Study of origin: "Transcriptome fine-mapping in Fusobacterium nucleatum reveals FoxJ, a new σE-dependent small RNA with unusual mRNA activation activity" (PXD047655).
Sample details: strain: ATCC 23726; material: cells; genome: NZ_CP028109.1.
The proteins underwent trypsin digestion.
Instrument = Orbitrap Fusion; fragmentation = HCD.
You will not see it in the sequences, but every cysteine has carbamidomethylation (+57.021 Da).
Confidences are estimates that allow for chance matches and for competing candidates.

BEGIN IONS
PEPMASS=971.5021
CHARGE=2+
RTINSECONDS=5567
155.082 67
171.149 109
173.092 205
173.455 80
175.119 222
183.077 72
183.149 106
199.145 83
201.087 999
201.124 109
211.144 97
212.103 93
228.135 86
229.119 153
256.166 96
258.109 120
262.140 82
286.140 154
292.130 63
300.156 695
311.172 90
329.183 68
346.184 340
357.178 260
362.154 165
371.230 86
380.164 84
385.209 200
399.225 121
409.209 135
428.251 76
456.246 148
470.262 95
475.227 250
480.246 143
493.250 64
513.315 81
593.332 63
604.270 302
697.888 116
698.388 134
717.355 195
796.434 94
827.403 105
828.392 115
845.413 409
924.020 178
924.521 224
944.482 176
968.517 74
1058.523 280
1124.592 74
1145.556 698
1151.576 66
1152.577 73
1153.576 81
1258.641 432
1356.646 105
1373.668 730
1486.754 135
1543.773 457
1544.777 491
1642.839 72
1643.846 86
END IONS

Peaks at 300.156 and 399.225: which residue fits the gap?
The two peaks differ by 99.069; this matches valine (V), residue mass 99.068.

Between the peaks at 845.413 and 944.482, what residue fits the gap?
They sit 99.069 apart, and that matches valine (V) (residue mass 99.068).

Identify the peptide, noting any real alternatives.
  AEVVGIDLSNVQIEEGNR | 0.99

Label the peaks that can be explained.
171.149 internal VV-CO; 173.092 a2+; 175.119 y1+; 183.077 b2-H2O+; 199.145 internal VV; 201.087 b2+; 201.124 internal LS; 228.135 internal VQ; 229.119 internal EV; 256.166 internal VVG; 286.140 internal GID; 300.156 b3+; 346.184 y3+; 371.230 a4+; 385.209 internal EVVG; 399.225 b4+; 428.251 a5+; 456.246 b5+; 470.262 internal VQIE; 475.227 y4+; 604.270 y5+; 717.355 y6+; 827.403 y7-H2O+; 828.392 y7-NH3+; 845.413 y7+; 944.482 y8+; 1058.523 y9+; 1145.556 y10+; 1258.641 y11+; 1356.646 y12-NH3+; 1373.668 y12+; 1486.754 y13+; 1543.773 y14+; 1544.777 y14+ isotope; 1642.839 y15+; 1643.846 y15+ isotope